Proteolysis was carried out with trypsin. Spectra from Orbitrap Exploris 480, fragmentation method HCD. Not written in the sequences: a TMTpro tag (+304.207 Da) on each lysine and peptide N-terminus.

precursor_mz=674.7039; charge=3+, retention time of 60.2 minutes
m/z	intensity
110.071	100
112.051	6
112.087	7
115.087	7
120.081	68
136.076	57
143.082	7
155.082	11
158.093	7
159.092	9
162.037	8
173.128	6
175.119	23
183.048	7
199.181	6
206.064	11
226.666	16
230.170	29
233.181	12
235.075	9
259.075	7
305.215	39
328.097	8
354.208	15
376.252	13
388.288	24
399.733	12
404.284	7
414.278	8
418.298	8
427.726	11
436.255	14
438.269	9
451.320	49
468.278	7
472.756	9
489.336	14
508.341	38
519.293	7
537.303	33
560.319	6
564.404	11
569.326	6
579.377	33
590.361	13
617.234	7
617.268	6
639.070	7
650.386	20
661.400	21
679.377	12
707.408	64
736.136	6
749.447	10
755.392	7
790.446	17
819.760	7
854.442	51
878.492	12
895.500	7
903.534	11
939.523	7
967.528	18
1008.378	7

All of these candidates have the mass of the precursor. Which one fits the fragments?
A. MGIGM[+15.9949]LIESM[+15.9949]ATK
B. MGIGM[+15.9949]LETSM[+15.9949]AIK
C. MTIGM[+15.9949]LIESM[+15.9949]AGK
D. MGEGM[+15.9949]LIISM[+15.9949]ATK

Which one? C, MTIGM[+15.9949]LIESM[+15.9949]AGK.

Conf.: 0.99
Identified fragments:
y1: 451.320
y2: 508.341
y3: 579.377
b1: 436.255
b2: 537.303
b3: 650.386
b4: 707.408
b5: 854.442
b6: 967.528
y5-CH4SO: 749.447
y6-CH4SO: 878.492
b2-H2O: 519.293
b5-CH4SO: 790.446
b6-CH4SO: 903.534
whole tag: 305.215